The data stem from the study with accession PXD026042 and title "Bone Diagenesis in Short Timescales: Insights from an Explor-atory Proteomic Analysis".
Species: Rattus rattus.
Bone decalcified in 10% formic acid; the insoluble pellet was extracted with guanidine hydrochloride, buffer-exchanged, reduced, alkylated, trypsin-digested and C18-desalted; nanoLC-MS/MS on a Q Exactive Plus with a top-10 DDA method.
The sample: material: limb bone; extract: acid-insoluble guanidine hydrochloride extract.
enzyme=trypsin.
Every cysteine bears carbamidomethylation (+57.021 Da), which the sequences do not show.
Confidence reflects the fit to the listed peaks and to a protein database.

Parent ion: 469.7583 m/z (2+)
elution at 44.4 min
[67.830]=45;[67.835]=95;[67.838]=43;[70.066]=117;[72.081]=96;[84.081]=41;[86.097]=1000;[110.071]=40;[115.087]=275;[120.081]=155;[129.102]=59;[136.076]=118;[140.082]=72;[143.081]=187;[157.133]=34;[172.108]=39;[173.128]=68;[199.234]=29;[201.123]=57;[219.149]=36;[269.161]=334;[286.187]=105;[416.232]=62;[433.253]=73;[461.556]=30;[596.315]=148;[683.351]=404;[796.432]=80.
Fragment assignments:
- y2 +PR[+14.0157], 286.19
- y3 +F, 433.25
- y4 +Y, 596.32
- y5 +S, 683.35
- y6 +L, 796.43
- b2 +AA, 143.08
- y1-NH3, 172.11
- y2-NH3, 269.16
- y3-NH3, 416.23
- a2, 115.09
- int. LS-CO, 173.13
- int. LS, 201.12
- immonium P, 70.07
- immonium L/I, 86.10
- immonium F, 120.08
- immonium Y, 136.08
Best hit: AALSYFPR[+14.0157] (90%)
Theoretical neutral mass: 937.5022 Da; Precursor error: -0.1 ppm; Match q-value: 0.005; From protein: Olfactomedin-like protein 3 (Olfml3, B0BNI5); Location: 360-367; Stretches of unproven order: P7-R8